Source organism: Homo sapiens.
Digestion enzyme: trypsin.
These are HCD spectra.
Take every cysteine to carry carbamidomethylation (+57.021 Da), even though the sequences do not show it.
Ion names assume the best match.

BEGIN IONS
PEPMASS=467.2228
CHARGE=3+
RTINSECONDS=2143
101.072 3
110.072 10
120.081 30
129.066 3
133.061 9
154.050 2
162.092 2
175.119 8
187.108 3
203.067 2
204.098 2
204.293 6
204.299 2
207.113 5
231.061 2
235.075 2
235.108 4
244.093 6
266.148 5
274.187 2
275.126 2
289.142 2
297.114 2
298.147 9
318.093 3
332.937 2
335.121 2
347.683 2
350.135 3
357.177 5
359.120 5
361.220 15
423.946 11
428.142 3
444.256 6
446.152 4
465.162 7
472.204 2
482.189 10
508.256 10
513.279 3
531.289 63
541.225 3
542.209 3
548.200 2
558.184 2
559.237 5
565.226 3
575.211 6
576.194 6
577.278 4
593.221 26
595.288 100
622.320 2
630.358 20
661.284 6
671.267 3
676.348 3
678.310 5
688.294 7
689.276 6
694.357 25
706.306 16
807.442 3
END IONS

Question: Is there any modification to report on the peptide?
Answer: Yes. Mods: oxidation on M9.

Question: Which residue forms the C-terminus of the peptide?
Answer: R, arginine.

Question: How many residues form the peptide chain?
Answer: 12 residues in total.

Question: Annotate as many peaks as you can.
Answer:
m/z 101.07: immonium Q
m/z 120.08: immonium F
m/z 175.12: y1
m/z 187.11: internal-VS
m/z 203.07: internal-SD
m/z 207.11: a2
m/z 231.06: internal-DD
m/z 235.08: internal-SM[+15.9949]
m/z 235.11: b2
m/z 244.09: internal-DQ
m/z 266.15: y5-CH4SO++
m/z 274.19: y2
m/z 289.14: y5-H2O++
m/z 298.15: y5++
m/z 318.09: internal-SDD
m/z 347.68: y6++
m/z 350.14: b3
m/z 357.18: internal-DQL
m/z 359.12: internal-DDQ
m/z 361.22: y3
m/z 444.26: y4-CH4SO
m/z 446.15: internal-SDDQ
m/z 465.16: b4
m/z 472.20: internal-DDQL
m/z 508.26: y4
m/z 531.29: y5-CH4SO
m/z 565.23: a5
m/z 575.21: b5-H2O
m/z 576.19: b5-NH3
m/z 577.28: y5-H2O
m/z 593.22: b5
m/z 595.29: y5
m/z 630.36: y6-CH4SO
m/z 676.35: y6-H2O
m/z 678.31: a6
m/z 688.29: b6-H2O
m/z 689.28: b6-NH3
m/z 694.36: y6
m/z 706.31: b6
m/z 807.44: y7

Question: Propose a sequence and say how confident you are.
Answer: FSDDQLVSM[+15.9949]SVR
Conf.: near certain
Other possibilities: none found

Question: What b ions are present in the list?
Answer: b2, b3, b4, b5 and b6.

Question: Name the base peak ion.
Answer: m/z 595.288 is labelled y5, which refers to the last 5 residues (SMSVR), charge 1+.

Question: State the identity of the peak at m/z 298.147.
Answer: The peak at m/z 298.147 comes from y5++, that is, the last 5 residues (SMSVR), charge 2+.

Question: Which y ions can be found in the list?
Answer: y1, y2, y3, y4, y5, y6 and y7.